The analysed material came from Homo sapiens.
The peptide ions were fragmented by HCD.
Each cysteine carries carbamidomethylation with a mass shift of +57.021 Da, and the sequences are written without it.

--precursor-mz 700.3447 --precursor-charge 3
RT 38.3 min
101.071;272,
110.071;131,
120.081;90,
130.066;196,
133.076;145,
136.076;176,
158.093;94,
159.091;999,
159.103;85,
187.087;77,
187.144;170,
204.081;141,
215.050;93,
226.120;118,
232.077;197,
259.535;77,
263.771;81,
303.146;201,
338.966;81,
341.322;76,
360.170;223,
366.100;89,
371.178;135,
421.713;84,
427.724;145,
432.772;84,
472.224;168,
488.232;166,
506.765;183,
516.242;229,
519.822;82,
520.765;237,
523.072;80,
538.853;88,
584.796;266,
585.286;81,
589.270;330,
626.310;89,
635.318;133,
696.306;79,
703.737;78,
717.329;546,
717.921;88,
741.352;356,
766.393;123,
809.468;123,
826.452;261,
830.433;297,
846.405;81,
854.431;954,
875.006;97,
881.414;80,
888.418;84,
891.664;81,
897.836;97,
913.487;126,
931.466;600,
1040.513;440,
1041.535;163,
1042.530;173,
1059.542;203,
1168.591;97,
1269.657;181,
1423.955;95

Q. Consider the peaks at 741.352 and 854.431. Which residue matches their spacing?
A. They sit 113.079 apart, and that matches leucine or isoleucine (L/I) (residue mass 113.084).

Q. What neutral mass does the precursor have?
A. Mass (neutral) 2098.012 Da, computed as (m/z − 1.00728) × 3.

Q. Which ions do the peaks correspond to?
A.
- y2, 303.146
- y3, 360.170
- y4, 488.232
- y5, 589.270
- y6, 717.329
- y7, 830.433
- y8, 931.466
- y9, 1059.542
- b2, 232.077
- b4, 516.242
- b6, 741.352
- b6++, 371.178
- b7, 854.431
- b7++, 427.724
- b8, 1040.513
- b8++, 520.765
- b9, 1168.591
- b9++, 584.796
- b10++, 635.318
- y9-H2O, 1041.535
- b10-H2O++, 626.310
- a2, 204.081
- PQ internal, 226.120
- immonium Q, 101.071
- immonium H, 110.071
- immonium F, 120.081
- immonium W, 159.091
- y9-H2O M+1, 1042.530

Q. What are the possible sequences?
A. ACQRPQLWQTIQTQGHF
ID confidence: 0.99

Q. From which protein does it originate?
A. Thyroglobulin (TG, P01266), residues 1280 to 1296.

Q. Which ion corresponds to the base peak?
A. Ion: immonium W. m/z: 159.091. Corresponds to the immonium ion of tryptophan.